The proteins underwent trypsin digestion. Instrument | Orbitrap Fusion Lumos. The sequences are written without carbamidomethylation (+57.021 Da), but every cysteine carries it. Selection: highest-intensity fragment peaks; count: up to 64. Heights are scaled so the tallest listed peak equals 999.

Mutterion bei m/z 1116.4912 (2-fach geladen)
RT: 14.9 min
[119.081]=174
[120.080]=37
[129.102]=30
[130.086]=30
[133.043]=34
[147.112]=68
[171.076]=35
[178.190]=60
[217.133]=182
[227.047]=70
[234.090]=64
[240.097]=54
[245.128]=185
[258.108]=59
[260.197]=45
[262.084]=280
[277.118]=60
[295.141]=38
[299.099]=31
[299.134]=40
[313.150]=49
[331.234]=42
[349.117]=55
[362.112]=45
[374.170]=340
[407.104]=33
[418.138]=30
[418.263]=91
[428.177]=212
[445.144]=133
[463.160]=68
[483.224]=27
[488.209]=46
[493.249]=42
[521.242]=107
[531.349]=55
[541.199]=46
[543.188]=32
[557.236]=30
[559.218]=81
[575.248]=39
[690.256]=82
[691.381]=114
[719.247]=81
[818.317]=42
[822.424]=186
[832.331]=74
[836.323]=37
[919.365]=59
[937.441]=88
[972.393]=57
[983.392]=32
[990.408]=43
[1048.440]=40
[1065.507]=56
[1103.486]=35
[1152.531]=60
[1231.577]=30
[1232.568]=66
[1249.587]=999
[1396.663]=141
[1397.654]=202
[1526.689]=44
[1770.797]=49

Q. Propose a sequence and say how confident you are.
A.
- TCSNPFEFPSQDMCLSALK [99%]

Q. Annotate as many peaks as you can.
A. imm(F) = 120.080; y1-H2O+ = 129.102; y1-NH3+ = 130.086; imm(C(cam)) = 133.043; y1+ = 147.112; internal PF-CO = 217.133; a2+ = 234.090; internal PF = 245.128; y2+ = 260.197; b2+ = 262.084; internal FE = 277.118; internal PSQ-H2O = 295.141; internal SNP = 299.134; internal PSQ = 313.150; y3+ = 331.234; b3+ = 349.117; internal CSN = 362.112; internal PFE = 374.170; internal DMC = 407.104; y4+ = 418.263; internal PSQD = 428.177; b4-H2O+ = 445.144; b4+ = 463.160; internal PFEF = 521.242; y5+ = 531.349; b5-NH3+ = 543.188; internal PSQDM = 559.218; b6-NH3+ = 690.256; y6+ = 691.381; internal PSQDMC = 719.247; b7-H2O+ = 818.317; y7+ = 822.424; b7+ = 836.323; y8+ = 937.441; b8+ = 983.392; y9+ = 1065.507; y10+ = 1152.531; y11-H2O+ = 1231.577; y11-NH3+ = 1232.568; y11+ = 1249.587; y12+ = 1396.663

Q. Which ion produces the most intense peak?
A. At m/z 1249.587 the ion is y11+, which denotes the last 11 residues (PSQDMCLSALK), charge 1+.

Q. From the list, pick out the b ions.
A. b2, b3, b4, b7 and b8.

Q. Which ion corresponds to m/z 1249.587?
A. m/z 1249.587, ion y11+, the last 11 residues (PSQDMCLSALK), charge 1+.